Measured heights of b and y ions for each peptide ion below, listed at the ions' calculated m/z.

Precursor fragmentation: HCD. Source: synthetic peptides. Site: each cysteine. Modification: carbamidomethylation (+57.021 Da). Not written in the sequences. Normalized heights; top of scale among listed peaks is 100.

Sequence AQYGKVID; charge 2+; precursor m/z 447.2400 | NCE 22
134.045 9 y1
200.103 59 b2
247.129 4 y2
363.166 5 b3
380.721 3 b7++
411.721 6 y7++
474.292 2 y4
531.314 20 y5
548.283 2 b5
647.351 15 b6
694.377 100 y6
760.435 9 b7

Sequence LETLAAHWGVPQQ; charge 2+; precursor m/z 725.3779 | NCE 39
147.076 40 y1
243.134 47 b2
275.135 20 y2
344.182 23 b3
372.188 100 y3
457.266 3 b4
471.256 2 y4
528.303 7 b5
599.340 9 b6
736.399 27 b7
851.416 2 y7
922.478 12 b8
979.500 42 b9
1078.568 13 b10

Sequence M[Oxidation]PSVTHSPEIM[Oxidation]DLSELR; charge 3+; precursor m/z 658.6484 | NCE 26
175.119 4 y1
245.095 30 b2
288.203 28 y2
378.671 5 b7++
431.196 7 b4
440.216 23 y7++
491.719 37 b9++
496.758 21 y8++
504.278 54 y4
548.261 23 b10++
609.805 100 y10++
617.362 35 y5
621.778 11 b11++
653.321 86 y11++
679.292 39 b12++
732.389 60 y6
756.334 32 b7
772.375 19 y13++
821.909 21 y14++
865.425 68 y15++
879.424 81 y7
913.951 42 y16++
992.508 35 y8

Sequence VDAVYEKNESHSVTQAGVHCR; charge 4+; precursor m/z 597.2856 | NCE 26
215.103 29 b2
236.608 14 y3++
286.140 50 b3
314.653 7 y5++
385.208 14 b4
446.883 14 y12+++
464.725 7 y8++
472.209 21 y3
557.775 29 y10++
571.277 7 y4
613.624 14 y16+++
628.298 14 y5
667.978 100 y17+++
699.336 7 y6
701.001 36 y18+++
724.680 43 y19+++
763.022 43 y20+++
791.363 14 y14++
908.429 14 b17++
928.442 7 y8

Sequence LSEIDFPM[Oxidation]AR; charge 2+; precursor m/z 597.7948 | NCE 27
175.119 3 y1
201.123 29 b2
246.156 3 y2
319.160 4 y5++
330.166 52 b3
376.673 1 y6++
393.191 3 y3
433.215 6 y7++
443.250 8 b4
490.244 92 y4
497.737 3 y8++
541.253 4 y9++
558.277 8 b5
637.313 57 y5
705.345 2 b6
752.340 100 y6
865.424 40 y7
994.466 22 y8
1081.498 17 y9

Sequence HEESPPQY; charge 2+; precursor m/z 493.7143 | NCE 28
182.081 62 y1
242.095 1 b4++
267.109 12 b2
290.622 51 b5++
310.140 7 y2
339.148 27 b6++
396.151 6 b3
403.177 7 b7++
407.193 11 y3
483.183 100 b4
504.245 12 y4
580.236 63 b5
677.289 15 b6
805.348 64 b7

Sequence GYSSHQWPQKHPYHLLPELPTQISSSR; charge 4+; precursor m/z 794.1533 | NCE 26
175.119 3 y1
221.092 2 b2
262.151 1 y2
349.183 4 y3
436.215 27 y4
438.233 64 y8++
494.775 11 y9++
532.215 4 b5
549.299 26 y5
578.603 8 b14+++
607.822 34 y11++
616.297 18 b15+++
653.992 23 b16+++
660.274 6 b6
664.364 2 y12++
668.813 1 b11++
677.358 22 y6
686.343 3 b17+++
729.357 22 b18+++
767.052 15 b19+++
778.405 22 y7
798.871 2 b13++
833.085 2 b21+++
846.353 12 b7
867.400 10 b14++
875.458 100 y8
923.942 23 b15++
971.487 2 b25+++
980.484 85 b16++
985.174 2 y25+++
988.542 12 y9
1071.464 1 b9
1093.532 24 b18++
1117.585 4 y10
1150.074 37 b19++
1199.559 2 b10
1214.638 22 y11
1313.153 1 b22++
1327.722 2 y12
1336.618 2 b11

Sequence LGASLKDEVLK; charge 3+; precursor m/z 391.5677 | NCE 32
147.113 100 y1
171.113 28 b2
242.150 4 b3
260.197 53 y2
329.182 10 b4
343.198 2 b7++
359.265 15 y3
366.219 13 y6++
422.761 16 y7++
466.277 49 y8++
488.308 20 y4
501.795 17 y9++
530.306 63 y10++
570.361 2 b6
603.335 53 y5
685.388 2 b7
731.430 64 y6
814.430 5 b8
844.514 16 y7
913.499 8 b9
931.546 19 y8

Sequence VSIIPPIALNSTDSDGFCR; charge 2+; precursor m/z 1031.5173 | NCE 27
187.108 1 b2
300.192 19 b3
413.276 6 b4
539.240 5 y4
720.465 1 b7
741.298 2 y6
776.857 2 y14++
791.503 1 b8
825.383 100 y15++
881.925 3 y16++
1044.405 2 y9
1158.448 2 y10
1271.532 3 y11
1342.569 4 y12
1552.706 3 y14
1649.759 27 y15

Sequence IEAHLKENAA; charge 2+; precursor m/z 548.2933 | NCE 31
243.134 99 b2
391.711 81 y7++
427.230 100 y8++
451.230 60 b4
468.251 27 b8++
491.751 58 y9++
503.769 54 b9++
532.273 54 y5
564.314 47 b5
645.357 53 y6
782.416 32 y7
821.452 27 b7
853.453 66 y8

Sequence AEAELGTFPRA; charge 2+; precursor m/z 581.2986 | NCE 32
201.087 64 b2
272.124 24 b3
343.209 15 y3
401.167 13 b4
490.277 12 y4
591.325 17 y5
648.346 100 y6
761.430 63 y7
890.473 25 y8
961.510 46 y9